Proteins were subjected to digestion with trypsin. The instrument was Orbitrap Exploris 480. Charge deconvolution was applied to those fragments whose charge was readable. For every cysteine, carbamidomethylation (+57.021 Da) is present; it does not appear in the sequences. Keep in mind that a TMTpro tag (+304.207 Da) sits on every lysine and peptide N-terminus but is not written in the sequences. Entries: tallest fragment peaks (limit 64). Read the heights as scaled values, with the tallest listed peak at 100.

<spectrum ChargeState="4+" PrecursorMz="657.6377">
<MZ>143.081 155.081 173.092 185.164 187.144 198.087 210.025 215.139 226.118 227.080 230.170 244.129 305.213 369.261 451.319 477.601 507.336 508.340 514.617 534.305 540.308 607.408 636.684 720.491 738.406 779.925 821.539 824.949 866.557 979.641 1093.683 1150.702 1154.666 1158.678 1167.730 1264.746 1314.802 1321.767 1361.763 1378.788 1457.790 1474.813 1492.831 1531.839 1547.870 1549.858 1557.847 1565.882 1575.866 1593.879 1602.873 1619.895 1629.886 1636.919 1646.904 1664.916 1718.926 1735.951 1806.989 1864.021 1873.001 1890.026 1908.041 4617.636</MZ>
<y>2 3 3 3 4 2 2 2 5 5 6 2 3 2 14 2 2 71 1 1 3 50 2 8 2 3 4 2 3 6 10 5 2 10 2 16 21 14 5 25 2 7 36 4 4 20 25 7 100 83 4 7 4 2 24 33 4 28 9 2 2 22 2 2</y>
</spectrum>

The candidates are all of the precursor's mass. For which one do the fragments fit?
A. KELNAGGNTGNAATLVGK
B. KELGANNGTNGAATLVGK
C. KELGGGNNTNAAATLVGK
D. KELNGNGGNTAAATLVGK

D (KELNGNGGNTAAATLVGK).

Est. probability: 99%
Fragment assignments:
451.319  y1
508.340  y2
607.408  y3
720.491  y4
821.539  y5
824.949  y15^2
369.261  b1^2
866.557  b2
979.641  b3
1093.683  b4
1150.702  b5
1264.746  b6
1321.767  b7
1378.788  b8
1492.831  b9
1593.879  b10
1664.916  b11
1735.951  b12
1806.989  b13
1908.041  b14
1873.001  y17-H2O
1361.763  b8-NH3
1474.813  b9-H2O
738.406  b9-NH3^2
1575.866  b10-H2O
1646.904  b11-H2O
1718.926  b12-NH3
1890.026  b14-H2O
1565.882  a10
1636.919  a11
143.081  internal AA
155.081  internal TA-H2O
173.092  internal TA
187.144  internal TL-CO
215.139  internal TL
226.118  internal TAA-H2O
244.129  internal TAA
305.213  intact tag